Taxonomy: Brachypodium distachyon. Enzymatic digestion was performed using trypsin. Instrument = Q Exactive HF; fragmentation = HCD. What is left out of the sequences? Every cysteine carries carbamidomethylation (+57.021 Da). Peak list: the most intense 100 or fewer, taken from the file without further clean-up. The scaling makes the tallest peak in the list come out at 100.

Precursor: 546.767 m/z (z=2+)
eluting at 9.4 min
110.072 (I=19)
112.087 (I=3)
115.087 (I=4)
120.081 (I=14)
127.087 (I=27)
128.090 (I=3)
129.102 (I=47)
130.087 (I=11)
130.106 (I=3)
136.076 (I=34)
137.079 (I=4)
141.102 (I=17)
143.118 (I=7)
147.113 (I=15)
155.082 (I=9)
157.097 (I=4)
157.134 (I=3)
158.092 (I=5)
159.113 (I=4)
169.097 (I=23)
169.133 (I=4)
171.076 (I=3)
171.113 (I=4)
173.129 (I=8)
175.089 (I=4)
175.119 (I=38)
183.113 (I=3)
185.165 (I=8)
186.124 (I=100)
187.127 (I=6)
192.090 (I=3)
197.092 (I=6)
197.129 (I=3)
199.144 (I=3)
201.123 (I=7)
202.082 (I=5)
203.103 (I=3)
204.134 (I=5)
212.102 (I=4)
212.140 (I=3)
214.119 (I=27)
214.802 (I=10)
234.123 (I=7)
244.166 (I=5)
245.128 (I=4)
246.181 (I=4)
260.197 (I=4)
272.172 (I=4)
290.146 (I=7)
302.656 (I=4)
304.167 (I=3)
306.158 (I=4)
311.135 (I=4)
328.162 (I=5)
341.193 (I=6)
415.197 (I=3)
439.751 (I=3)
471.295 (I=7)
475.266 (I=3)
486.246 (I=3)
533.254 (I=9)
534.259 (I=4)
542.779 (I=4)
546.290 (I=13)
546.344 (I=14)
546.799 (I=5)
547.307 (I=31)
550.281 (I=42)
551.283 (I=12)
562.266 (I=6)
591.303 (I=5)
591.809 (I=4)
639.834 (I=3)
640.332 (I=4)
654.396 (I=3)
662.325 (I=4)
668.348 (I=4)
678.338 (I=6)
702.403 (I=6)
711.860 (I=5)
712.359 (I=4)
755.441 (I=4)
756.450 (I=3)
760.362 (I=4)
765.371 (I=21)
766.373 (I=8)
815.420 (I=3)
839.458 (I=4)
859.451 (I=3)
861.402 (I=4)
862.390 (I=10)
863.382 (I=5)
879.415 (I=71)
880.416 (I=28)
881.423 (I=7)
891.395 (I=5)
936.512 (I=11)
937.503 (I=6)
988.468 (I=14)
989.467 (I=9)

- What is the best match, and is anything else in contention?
  #1 NVNSQPFMR (secure)

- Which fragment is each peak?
  175.12 -> y1 | 306.16 -> y2 | 550.28 -> y4 | 678.34 -> y5 | 765.37 -> y6 | 879.42 -> y7 | 214.12 -> b2 | 328.16 -> b3 | 415.20 -> b4 | 158.09 -> y1-NH3 | 533.25 -> y4-NH3 | 861.40 -> y7-H2O | 862.39 -> y7-NH3 | 197.09 -> b2-NH3 | 311.14 -> b3-NH3 | 186.12 -> a2 | 202.08 -> internal NS | 245.13 -> internal PF | 112.09 -> R-NH3 immonium | 120.08 -> F immonium | 187.13 -> a2 iso1 | 534.26 -> y4-NH3 iso1 | 551.28 -> y4 iso1 | 766.37 -> y6 iso1 | 880.42 -> y7 iso1 | 881.42 -> y7 iso2